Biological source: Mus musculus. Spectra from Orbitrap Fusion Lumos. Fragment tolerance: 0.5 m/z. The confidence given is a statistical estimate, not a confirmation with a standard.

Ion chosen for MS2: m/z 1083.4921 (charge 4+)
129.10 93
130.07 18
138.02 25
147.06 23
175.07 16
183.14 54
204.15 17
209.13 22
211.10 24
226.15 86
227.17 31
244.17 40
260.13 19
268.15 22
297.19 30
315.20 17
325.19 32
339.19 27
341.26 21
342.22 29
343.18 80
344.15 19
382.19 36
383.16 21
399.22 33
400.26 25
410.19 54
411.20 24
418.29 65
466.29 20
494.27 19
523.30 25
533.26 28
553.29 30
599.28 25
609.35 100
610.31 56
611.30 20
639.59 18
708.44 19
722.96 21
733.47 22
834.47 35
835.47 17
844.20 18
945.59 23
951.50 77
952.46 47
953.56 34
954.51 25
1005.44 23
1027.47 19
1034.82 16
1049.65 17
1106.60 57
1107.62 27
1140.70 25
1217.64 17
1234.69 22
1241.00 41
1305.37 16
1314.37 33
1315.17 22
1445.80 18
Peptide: unknown